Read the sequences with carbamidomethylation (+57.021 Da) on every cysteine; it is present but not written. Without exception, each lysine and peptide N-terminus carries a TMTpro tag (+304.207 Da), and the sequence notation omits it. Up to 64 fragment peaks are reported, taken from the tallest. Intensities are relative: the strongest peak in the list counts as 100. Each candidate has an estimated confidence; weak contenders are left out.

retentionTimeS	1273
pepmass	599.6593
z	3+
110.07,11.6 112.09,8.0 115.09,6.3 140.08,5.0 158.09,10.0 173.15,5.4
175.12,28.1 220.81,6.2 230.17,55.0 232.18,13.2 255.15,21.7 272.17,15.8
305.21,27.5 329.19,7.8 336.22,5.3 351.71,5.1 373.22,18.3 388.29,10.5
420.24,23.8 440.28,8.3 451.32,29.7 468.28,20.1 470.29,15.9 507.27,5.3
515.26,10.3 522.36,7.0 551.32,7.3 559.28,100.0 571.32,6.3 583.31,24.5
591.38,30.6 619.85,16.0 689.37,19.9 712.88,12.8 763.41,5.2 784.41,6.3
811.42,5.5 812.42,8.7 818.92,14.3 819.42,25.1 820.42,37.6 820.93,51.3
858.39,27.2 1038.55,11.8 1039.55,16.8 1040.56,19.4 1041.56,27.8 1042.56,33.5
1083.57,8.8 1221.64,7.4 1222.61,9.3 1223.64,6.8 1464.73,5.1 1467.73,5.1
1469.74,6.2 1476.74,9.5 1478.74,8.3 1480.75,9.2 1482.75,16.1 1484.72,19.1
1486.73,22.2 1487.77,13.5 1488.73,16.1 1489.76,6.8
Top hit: DSKPSDGETPR
Chance of being right: 0.99
Mods: only the fixed ones
Chemical formula: C63[13C]14H127N17[15N]4O27
Bond coverage: 7 of 10
Fragment assignments: 112.09 (imm. R-NH3), 158.09 (y1-NH3), 175.12 (y1), 255.15 (y2-NH3), 272.17 (y2), 305.21 (tag ion), 373.22 (y3), 420.24 (b1), 470.29 (b3(2+)), 507.27 (b2), 559.28 (y5), 619.85 (b6(2+)), 689.37 (y10(2+)), 712.88 (b8(2+)), 763.41 (b9(2+)), 858.39 (y8)

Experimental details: The biological material was derived from Arabidopsis thaliana. The study asks how autophagy contributes to acquired thermotolerance in Arabidopsis lacking the HSP70 co-chaperone FES1a. atg7 and atg7 fes1a seedlings were heat-acclimated, exposed to lethal heat stress and allowed to recover for 24 h, with unstressed seedlings as controls, in three biological replicates. Proteomes were compared by TMT quantitative proteomics. Experimental condition: material: seedlings; medium: MS solid medium. Digest: trypsin. Acquisition: HCD on Q Exactive HF.